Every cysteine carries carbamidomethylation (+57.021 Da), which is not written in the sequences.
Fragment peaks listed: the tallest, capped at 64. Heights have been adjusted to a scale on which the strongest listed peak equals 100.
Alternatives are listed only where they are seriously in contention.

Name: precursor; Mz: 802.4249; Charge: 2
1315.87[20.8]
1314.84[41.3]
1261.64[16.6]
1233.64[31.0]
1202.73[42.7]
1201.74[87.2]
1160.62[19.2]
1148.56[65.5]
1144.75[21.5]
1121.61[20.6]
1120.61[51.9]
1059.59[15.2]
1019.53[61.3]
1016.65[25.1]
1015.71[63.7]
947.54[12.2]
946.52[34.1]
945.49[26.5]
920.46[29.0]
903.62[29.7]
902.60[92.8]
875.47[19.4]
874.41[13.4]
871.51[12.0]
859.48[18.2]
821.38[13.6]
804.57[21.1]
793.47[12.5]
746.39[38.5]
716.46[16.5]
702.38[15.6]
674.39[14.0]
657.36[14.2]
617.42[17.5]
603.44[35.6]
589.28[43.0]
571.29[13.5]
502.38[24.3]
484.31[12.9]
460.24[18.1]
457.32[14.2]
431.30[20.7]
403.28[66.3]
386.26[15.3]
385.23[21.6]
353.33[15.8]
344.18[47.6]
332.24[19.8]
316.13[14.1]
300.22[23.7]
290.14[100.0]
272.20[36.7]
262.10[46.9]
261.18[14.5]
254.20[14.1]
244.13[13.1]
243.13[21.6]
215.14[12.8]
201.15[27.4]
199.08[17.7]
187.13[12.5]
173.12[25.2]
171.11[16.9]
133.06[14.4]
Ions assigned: 332.24 -> y3+ +NAK, 502.38 -> y5+ +GL, 603.44 -> y6+ +T, 716.46 -> y7+ +I, 902.60 -> y9+ +VS, 1015.71 -> y10+ +I, 1144.75 -> y11+ +E, 1201.74 -> y12+ +G, 1314.84 -> y13+ +L, 290.14 -> b2+ +CE, 403.28 -> b3+ +L, 460.24 -> b4+ +G, 589.28 -> b5+ +E, 702.38 -> b6+ +I, 201.15 -> y2-NH3+, 484.31 -> y5-H2O+, 272.20 -> b2-H2O+, 385.23 -> b3-H2O+, 571.29 -> b5-H2O+, 133.06 -> a1+, 262.10 -> a2+, 674.39 -> a6+, 793.47 -> p-H2O++, 903.62 -> y9+ isotope, 1016.65 -> y10+ isotope, 1202.73 -> y12+ isotope, 1315.87 -> y13+ isotope
Possible identities:
* CELGEIVSITGLNAK [confident]
Precursor error: +4.1 ppm; Intensity explained: 53%; Bond coverage: 9 of 14; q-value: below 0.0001; From protein: Nucleic acid binding OB-fold tRNA/helicase-type (Nmar_0089, A9A128); Location: 431-445; Measured neutral mass: 1602.835 Da; Order not fixed by the main ion series: C1-E2, V7-S8, G11-L12, N13-K15

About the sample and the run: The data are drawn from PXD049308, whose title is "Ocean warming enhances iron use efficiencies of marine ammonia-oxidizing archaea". Taxonomy: Nitrosopumilus maritimus SCM1. Mid-exponential cells; proteins extracted by modified bead-beating method, trypsin digested; LC-MS/MS on Dionex nanoLC coupled to Thermo Orbitrap Fusion. The sample: strain: SCM1; material: whole cells; medium: trace metal clean medium with 1 mM ammonia. The proteins were cleaved with trypsin. For these measurements the instrument was Orbitrap Fusion. The fragment scans are low resolution (about ±0.5 m/z).